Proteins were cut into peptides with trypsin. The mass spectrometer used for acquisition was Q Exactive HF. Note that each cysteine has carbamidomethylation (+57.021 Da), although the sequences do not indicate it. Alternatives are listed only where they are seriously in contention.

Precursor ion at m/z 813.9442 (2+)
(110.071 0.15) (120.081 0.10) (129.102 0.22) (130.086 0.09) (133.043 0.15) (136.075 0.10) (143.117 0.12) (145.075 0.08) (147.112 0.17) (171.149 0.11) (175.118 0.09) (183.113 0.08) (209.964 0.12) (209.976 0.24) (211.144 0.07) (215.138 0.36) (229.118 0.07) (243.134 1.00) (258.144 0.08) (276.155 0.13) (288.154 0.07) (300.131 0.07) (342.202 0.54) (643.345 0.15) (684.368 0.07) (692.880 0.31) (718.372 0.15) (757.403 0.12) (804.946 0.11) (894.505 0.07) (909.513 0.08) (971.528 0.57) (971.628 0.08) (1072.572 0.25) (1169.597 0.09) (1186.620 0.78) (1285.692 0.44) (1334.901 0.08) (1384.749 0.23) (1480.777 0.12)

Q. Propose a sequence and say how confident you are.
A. IEVVNTPRPPTFEK
Match probability: 0.99

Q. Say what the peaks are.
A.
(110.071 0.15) [n/a] (120.081 0.10) [immonium F] (129.102 0.22) [y1-H2O] (130.086 0.09) [y1-NH3] (133.043 0.15) [n/a] (136.075 0.10) [n/a] (143.117 0.12) [n/a] (145.075 0.08) [n/a] (147.112 0.17) [y1] (171.149 0.11) [n/a] (175.118 0.09) [n/a] (183.113 0.08) [n/a] (209.964 0.12) [n/a] (209.976 0.24) [n/a] (211.144 0.07) [n/a] (215.138 0.36) [a2] (229.118 0.07) [int(EV)] (243.134 1.00) [b2] (258.144 0.08) [y2-H2O] (276.155 0.13) [y2] (288.154 0.07) [n/a] (300.131 0.07) [n/a] (342.202 0.54) [b3] (643.345 0.15) [y11²⁺] (684.368 0.07) [y12-NH3²⁺] (692.880 0.31) [y12²⁺] (718.372 0.15) [y6] (757.403 0.12) [y13²⁺] (804.946 0.11) [precursor-H2O²⁺] (894.505 0.07) [n/a] (909.513 0.08) [b8] (971.528 0.57) [y8] (971.628 0.08) [n/a] (1072.572 0.25) [y9] (1169.597 0.09) [y10-NH3] (1186.620 0.78) [y10] (1285.692 0.44) [y11] (1334.901 0.08) [n/a] (1384.749 0.23) [y12] (1480.777 0.12) [b13]